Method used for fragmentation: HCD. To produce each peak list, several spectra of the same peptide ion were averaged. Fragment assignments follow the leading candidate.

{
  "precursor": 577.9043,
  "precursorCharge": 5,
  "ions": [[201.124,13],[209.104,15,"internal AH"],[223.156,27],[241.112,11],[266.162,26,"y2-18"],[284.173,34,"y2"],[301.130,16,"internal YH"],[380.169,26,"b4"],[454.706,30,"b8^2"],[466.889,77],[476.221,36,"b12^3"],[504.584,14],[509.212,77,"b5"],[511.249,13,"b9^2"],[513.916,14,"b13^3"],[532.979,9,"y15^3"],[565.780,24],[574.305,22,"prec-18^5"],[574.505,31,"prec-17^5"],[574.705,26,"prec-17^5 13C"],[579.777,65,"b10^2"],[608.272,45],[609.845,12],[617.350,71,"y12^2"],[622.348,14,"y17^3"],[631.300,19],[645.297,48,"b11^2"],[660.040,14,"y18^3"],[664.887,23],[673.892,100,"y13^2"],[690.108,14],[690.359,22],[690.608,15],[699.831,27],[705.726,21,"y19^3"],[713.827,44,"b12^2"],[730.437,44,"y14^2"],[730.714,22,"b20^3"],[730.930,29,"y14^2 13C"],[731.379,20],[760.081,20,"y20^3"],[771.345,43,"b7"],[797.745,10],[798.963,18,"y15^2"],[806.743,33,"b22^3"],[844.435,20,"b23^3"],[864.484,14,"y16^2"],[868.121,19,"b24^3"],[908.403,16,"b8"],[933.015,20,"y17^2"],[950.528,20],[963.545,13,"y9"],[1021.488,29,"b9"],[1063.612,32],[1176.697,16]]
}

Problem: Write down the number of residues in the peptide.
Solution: 26 residues in total.

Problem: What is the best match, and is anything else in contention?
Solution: HGGQEVYHIHMHLLGGRPLGPMLAHK (99%)

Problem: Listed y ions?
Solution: y2, y9, y12, y13, y14, y15, y16, y17, y18, y19 and y20.

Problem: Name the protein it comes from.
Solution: Purine nucleoside phosphoramidase (hinT, P0ACE7), residues 92 to 117.

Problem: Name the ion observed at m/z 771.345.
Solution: The annotation at m/z 771.345 is b7, which stands for the first 7 residues (HGGQEVY), charge 1+.